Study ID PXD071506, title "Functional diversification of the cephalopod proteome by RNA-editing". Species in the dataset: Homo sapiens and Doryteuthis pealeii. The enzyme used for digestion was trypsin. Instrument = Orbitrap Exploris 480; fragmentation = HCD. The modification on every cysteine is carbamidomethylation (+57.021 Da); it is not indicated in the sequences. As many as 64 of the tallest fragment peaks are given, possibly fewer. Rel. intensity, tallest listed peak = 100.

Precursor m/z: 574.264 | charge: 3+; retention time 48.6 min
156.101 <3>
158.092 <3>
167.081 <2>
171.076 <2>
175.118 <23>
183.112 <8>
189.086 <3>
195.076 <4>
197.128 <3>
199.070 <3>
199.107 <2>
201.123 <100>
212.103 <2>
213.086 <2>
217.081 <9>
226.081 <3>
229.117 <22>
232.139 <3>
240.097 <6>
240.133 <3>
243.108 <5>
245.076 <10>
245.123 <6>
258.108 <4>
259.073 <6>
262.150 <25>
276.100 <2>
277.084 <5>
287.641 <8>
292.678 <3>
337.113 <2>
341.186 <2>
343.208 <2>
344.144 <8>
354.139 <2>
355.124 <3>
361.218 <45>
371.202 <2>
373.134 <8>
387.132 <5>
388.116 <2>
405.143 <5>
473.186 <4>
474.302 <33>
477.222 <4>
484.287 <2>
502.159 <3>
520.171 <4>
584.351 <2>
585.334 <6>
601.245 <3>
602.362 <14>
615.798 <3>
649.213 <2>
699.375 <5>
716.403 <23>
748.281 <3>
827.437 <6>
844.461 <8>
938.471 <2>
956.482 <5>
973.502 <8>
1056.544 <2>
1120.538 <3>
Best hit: DLDEQM[Oxidation]EQNQIVSR (prob. 99%)
Molecular formula: C68H113N21O29S
Monoisotopic mass: 1719.7734 Da
Bonds covered: 12 of 13
Protein: Non-muscle myosin II heavy chain (Q8SWQ7)
Peak assignments: [(201.12, "a2"), (361.22, "y3"), (474.30, "y4"), (262.15, "y2"), (716.40, "y6"), (175.12, "y1"), (229.12, "b2"), (602.36, "y5"), (245.08, "internal-DE"), (217.08, "internal-DE-CO"), (344.14, "b3"), (844.46, "y7"), (373.13, "internal-DEQ"), (973.50, "y8"), (827.44, "y7-NH3"), (259.07, "internal-M[Oxidation]E-H2O"), (585.33, "y5-NH3"), (245.12, "y2-NH3"), (240.10, "internal-EQ-H2O"), (387.13, "internal-EQM[Oxidation]-H2O"), (277.08, "internal-M[Oxidation]E"), (699.38, "y6-NH3"), (243.11, "internal-QN"), (956.48, "y8-NH3"), (405.14, "internal-EQM[Oxidation]"), (473.19, "b4"), (258.11, "internal-EQ"), (520.17, "internal-DEQM[Oxidation]"), (158.09, "y1-NH3"), (355.12, "internal-DEQ-H2O"), (601.25, "b5"), (748.28, "b6"), (615.80, "y10-H2O^2"), (1120.54, "y9"), (292.68, "y5-H2O^2"), (343.21, "y3-H2O"), (276.10, "internal-QM[Oxidation]"), (1056.54, "y9-CH4SO"), (584.35, "y5-H2O")]